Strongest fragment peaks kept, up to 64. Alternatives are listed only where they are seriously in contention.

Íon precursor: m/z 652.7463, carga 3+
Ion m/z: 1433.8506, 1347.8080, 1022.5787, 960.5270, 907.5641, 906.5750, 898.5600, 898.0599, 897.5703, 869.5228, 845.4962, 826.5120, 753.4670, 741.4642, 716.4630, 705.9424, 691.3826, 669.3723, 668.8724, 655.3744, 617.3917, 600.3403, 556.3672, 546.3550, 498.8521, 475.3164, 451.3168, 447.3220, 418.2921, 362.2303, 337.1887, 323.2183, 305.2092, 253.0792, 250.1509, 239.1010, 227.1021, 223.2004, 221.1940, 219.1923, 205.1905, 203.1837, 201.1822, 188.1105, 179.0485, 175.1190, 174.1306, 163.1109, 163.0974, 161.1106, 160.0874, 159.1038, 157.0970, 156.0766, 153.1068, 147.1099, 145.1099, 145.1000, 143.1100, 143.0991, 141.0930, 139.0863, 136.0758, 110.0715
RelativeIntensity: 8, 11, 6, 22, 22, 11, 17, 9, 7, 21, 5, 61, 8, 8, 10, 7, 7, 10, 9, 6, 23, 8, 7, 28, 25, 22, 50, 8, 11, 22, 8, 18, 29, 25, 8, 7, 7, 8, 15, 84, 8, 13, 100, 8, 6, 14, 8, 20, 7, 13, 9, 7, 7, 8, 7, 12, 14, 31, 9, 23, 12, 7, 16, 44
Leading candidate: [iTRAQ8plex]-GLAAVEDLK[iTRAQ8plex]K[iTRAQ8plex] [0.99]
Precursor mass error: -0.6 ppm
Matched intensity: 26%
Cleavages seen: 8 of 9
Protein: carbonyl reductase (NADPH) (C7M84_021111, A0A423SAA1)
Position in protein: 78-87
Measured neutral mass: 1955.217 Da
Fragment annotation: 305.2092 is whole tag, 362.2303 is b1, 447.3220 is a2, 451.3168 is y1, 475.3164 is b2, 498.8521 is y3++, 546.3550 is b3, 556.3672 is y4++, 617.3917 is b4, 705.9424 is y7++, 716.4630 is b5, 741.4642 is y8++, 753.4670 is b9++, 845.4962 is b6, 960.5270 is b7

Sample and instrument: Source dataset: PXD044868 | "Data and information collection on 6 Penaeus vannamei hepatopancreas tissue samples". This sample is of Penaeus vannamei origin. The sample: material: hepatopancreas; treatment: white spot syndrome virus infection; time: 12 h post infection. The peptides result from digestion with trypsin. Instrument = Q Exactive HF.